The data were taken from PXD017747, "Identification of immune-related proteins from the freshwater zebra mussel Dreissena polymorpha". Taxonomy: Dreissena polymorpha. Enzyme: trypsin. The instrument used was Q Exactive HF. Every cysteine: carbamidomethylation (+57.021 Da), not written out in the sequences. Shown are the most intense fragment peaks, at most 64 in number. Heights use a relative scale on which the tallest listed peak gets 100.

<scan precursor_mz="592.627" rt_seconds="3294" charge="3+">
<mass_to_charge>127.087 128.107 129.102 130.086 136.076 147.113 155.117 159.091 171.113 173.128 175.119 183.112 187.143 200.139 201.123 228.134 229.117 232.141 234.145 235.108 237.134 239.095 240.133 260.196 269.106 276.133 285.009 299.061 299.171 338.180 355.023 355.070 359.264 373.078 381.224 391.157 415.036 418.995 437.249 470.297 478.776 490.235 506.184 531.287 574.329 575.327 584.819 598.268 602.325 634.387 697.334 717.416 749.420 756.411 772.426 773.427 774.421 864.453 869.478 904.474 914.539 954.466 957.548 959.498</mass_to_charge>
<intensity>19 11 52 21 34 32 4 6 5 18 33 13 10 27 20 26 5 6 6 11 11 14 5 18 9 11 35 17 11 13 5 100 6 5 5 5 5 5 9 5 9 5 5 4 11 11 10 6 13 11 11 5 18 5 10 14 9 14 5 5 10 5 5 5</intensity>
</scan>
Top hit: VTVHMENTDDFQVLK
Probability: 99%
Other candidates: none close
Elemental formula: C77H122N20O26S; Theoretical neutral mass: 1774.8560 Da; Bonds covered: 9 of 14; Protein match: Coatomer subunit gamma (DPMN_129937, A0A9D4JYQ5); Location: 631-645; Residues the ladder does not order: V1-T2, V3-H4, M5-E6, N7-T8, F11-Q12
Annotated peaks:
mz,ion
129.102,y1-H2O
147.113,y1
130.086,y1-NH3
201.123,b2
173.128,a2
749.420,y6
260.196,y2
864.453,y7
338.180,internal TVH
183.112,b2-H2O
697.334,b6
634.387,y5
437.249,b4
359.264,y3
506.184,internal DDFQ
391.157,internal DFQ
470.297,y4-NH3